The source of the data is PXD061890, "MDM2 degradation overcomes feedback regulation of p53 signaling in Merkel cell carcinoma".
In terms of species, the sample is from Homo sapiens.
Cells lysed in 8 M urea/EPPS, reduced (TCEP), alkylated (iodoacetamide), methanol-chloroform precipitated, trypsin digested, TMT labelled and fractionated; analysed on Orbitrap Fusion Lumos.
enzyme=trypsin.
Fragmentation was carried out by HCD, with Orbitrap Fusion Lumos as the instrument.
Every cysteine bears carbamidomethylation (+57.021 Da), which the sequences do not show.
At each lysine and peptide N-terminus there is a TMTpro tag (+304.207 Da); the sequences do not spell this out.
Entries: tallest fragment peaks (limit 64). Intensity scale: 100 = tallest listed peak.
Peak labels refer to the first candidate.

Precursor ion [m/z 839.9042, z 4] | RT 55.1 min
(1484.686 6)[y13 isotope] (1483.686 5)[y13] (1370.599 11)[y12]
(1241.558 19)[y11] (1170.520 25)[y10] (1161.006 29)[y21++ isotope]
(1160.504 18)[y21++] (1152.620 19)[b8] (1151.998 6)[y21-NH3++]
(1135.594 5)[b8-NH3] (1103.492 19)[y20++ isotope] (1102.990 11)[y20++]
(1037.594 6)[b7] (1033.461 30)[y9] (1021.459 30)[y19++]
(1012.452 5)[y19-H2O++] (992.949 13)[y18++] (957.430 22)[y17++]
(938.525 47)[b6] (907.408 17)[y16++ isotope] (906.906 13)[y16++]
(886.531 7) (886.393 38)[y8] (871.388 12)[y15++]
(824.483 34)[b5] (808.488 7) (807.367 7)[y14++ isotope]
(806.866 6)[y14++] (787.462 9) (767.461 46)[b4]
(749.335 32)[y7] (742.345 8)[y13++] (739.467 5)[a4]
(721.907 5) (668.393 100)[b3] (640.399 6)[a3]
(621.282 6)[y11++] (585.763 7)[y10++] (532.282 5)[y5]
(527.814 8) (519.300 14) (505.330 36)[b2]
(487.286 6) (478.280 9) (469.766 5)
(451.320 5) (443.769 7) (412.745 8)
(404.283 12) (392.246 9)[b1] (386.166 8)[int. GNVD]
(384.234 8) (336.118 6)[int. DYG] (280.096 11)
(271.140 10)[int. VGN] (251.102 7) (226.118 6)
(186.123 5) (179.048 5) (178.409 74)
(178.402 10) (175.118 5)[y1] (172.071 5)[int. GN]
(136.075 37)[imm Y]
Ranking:
1) SIYVGNVDYGATAEELEAHFHGCGSVNR	99%
Formula: C139[13C]7H219N39[15N]2O48S | Calculated monoisotopic mass: 3355.5852 Da | Precursor error: +0.7 ppm | Neutral mass: 3355.588 Da